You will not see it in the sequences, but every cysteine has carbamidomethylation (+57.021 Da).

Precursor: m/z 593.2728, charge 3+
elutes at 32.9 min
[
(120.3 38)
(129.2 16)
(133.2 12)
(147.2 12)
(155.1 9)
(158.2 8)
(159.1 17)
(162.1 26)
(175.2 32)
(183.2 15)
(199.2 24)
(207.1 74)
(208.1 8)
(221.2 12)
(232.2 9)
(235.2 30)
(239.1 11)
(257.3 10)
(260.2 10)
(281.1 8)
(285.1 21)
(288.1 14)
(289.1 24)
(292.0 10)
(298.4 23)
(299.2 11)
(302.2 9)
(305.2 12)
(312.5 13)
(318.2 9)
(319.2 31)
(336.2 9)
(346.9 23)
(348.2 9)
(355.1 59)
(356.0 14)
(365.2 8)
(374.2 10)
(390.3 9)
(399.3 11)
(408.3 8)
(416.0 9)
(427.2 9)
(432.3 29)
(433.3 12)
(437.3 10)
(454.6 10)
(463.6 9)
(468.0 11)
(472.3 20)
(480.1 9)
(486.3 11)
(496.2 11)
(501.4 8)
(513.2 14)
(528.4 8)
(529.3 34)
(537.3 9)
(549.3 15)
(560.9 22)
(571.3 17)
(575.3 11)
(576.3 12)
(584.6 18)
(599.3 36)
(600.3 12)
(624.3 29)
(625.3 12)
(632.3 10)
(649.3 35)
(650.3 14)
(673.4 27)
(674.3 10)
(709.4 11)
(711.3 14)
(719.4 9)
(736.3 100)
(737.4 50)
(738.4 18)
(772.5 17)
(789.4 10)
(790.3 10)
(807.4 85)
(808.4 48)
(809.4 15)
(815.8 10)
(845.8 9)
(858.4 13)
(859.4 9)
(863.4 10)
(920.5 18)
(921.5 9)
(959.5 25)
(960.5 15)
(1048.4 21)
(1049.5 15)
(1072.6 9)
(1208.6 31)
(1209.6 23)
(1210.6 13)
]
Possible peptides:
1. FSPTHCQIASGCLSGR, probability 99%
Modified residues: only the fixed ones
Molecular formula: C73H116N24O24S2
Error: -3.9 ppm
From protein: DDB1- and CUL4-associated factor 10 (DCAF10, Q5QP82)
Organism: Homo sapiens
Measured neutral mass: 1776.797 Da
Order not shown by the fragments: P3-T4, C6-Q7, G11-C12
Fragment annotation: 120.3 = imm(F) | 175.2 = y1+ | 207.1 = a2+ | 232.2 = y2+ | 235.2 = b2+ | 302.2 = y3-NH3+ | 319.2 = y3+ | 432.3 = y4+ | 486.3 = b8++ | 575.3 = y5-NH3+ | 632.3 = y6-NH3+ | 649.3 = y6+ | 650.3 = y6+ 13C | 673.4 = y12++ | 736.3 = y7+ | 737.4 = y7+ 13C | 772.5 = y14++ | 807.4 = y8+ | 808.4 = y8+ 13C | 815.8 = y15++ | 858.4 = b7+ | 859.4 = b7+ 13C | 920.5 = y9+ | 921.5 = y9+ 13C | 1208.6 = y11+ | 1209.6 = y11+ 13C

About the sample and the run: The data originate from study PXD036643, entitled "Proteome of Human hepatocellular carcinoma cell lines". Taxon: Homo sapiens. Digestion of the proteins employed trypsin. Tandem mass spectra were obtained on Q Exactive HF by means of HCD fragmentation. Fragment masses are of low resolution, good to about 0.5 m/z.